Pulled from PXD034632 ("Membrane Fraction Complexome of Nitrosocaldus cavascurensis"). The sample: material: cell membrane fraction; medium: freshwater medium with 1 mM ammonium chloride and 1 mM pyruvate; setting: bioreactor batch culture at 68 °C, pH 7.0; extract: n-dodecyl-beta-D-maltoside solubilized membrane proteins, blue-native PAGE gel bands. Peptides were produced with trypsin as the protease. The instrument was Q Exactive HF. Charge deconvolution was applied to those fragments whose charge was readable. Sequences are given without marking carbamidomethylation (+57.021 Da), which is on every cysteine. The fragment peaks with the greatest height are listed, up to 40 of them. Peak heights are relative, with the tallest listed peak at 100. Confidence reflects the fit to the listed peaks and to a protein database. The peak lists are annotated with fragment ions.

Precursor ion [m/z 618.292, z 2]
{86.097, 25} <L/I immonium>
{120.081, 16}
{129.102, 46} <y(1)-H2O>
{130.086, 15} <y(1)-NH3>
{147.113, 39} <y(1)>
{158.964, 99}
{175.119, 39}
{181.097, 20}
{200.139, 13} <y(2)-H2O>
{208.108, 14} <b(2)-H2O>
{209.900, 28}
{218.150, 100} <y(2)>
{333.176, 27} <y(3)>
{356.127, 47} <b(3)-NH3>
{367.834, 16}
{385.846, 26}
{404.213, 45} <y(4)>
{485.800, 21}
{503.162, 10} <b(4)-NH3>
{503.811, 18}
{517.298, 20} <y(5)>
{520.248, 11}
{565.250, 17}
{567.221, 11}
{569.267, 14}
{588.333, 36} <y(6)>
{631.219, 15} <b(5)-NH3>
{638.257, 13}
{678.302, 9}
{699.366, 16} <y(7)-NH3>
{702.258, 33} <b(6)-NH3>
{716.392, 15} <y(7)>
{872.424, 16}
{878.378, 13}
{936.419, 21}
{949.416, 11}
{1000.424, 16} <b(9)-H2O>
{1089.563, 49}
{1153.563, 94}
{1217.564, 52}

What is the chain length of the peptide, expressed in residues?
A total of 11 residues.

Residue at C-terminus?
K = lysine.

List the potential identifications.
1. QPM[Oxidation]M[Oxidation]QALADAK (confidence 0.99)

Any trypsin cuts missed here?
The peptide contains none.

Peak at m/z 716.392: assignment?
It is y(7) at m/z 716.392: the last 7 residues (QALADAK), charge 1+.

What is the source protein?
Chaperone protein DnaK (dnaK, A0A2K5ANM8), residues 296 to 306.